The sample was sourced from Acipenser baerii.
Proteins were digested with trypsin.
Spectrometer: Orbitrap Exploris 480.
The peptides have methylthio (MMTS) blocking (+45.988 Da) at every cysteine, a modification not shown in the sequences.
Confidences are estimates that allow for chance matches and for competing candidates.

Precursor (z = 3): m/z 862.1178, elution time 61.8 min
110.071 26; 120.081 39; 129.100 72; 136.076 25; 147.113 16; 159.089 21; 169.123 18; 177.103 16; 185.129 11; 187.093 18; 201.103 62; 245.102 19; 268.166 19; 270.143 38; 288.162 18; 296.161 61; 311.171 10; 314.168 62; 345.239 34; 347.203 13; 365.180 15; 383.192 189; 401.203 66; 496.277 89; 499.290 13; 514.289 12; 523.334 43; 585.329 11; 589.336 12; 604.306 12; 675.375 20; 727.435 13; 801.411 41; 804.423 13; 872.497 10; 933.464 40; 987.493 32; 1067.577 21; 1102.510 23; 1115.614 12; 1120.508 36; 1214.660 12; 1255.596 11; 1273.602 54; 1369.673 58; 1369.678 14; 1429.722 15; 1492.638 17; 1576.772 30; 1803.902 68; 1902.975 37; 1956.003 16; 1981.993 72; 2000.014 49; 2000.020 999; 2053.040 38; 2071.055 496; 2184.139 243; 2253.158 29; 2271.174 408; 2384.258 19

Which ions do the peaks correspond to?
y(3) +TAR 347.203
y(6) +KAE 675.375
y(7) +E 804.423
y(8) +E 933.464
y(12) 1273.602
y(14) +FR 1576.772
y(16) +NI 1803.902
y(17) +V 1902.975
y(18) +P 2000.020
y(19) +A 2071.055
y(20) +L 2184.139
y(21) +S 2271.174
y(22) +L 2384.258
b(3) +[+42.0106]-ASL 314.168
b(4) +S 401.203
b(5) +L 514.289
b(6) +A 585.329
y(10)-NH3 1102.510
y(12)-H2O 1255.596
y(18)-H2O 1981.993
y(19)-H2O 2053.040
y(21)-H2O 2253.158
b(3)-H2O 296.161
b(4)-H2O 383.192
b(5)-H2O 496.277
int(LA) 185.129
int(APV) 268.166
int(PVN) 311.171
Imm-F 120.081

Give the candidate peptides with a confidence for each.
[+42.0106]-ASLSLAPVNIFRPGADEEKAETAR
Conf.: 99%

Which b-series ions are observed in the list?
b3, b4, b5 and b6.

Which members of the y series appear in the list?
y3, y6, y7, y8, y12, y14, y16, y17, y18, y19, y20, y21 and y22.

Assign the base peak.
Assignment for m/z 2000.020: y(18), i.e. the last 18 residues (PVNIFRPGADEEKAETAR), charge 1+.

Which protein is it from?
T-complex protein 1 subunit beta (EOD39_15079, A0A662YL90, Acipenser ruthenus), residues 21 to 44 (other genes whose proteins hold it: 1).